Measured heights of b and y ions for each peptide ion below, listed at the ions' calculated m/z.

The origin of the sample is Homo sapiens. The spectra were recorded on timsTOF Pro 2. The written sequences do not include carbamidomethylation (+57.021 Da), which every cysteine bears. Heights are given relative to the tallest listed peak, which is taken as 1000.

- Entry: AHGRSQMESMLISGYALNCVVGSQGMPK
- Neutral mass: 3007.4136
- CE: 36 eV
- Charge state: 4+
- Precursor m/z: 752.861
mass/charge rel_int     Annotation
-----------------------------------
244.166     1000        y2
375.206     891         y3
402.208     679         y8++
432.228     61          y4
492.719     545         b9++
558.240     836         b10++
560.286     382         y5
588.779     430         y11++
614.782     545         b11++
637.316     830         b6
645.321     364         y12++
647.318     576         y6
671.324     461         b12++
704.340     818         y7
714.840     703         b13++
743.350     552         b14++
768.357     382         b7
803.408     552         y8
824.882     455         b15++
860.401     200         b16++
902.476     467         y9
973.964     636         b18++
984.432     521         b9
1053.979    685         b19++
1062.507    67          y10
1103.514    491         b20++
1115.472    545         b10
1176.550    570         y11
1228.556    430         b11
1317.615    279         b25++
1341.640    230         b12

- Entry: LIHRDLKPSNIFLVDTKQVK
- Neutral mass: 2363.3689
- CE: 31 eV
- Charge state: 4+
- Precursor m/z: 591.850
mass/charge rel_int     Annotation
-----------------------------------
302.195     866         y5++
587.838     799         b10++
603.382     450         y5
635.362     356         b5
644.380     1000        b11++
717.914     483         b12++
718.409     584         y6
744.925     510         y13++
748.446     362         b6
774.456     826         b13++
817.478     517         y7
876.541     470         b7
930.562     523         y8
1001.078    60          y17++

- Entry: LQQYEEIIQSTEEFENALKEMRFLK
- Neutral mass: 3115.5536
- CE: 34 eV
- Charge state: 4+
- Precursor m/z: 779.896
mass/charge rel_int     Annotation
-----------------------------------
242.150     317         b2
370.208     544         b3
532.818     196         y8++
533.272     27          b4
563.366     278         y4
568.336     456         y9++
625.358     211         y10++
662.314     278         b5
689.879     387         y11++
694.407     305         y5
763.413     1000        y12++
791.357     601         b6
823.449     187         y6
827.935     396         y13++
892.456     281         y14++
904.441     931         b7
942.980     580         y15++
951.544     242         y7
986.496     625         y16++
1017.525    281         b8
1050.525    532         y17++
1064.629    60          y8
1107.067    242         y18++
1145.584    187         b9
1163.609    402         y19++
1228.130    115         y20++
1232.616    202         b10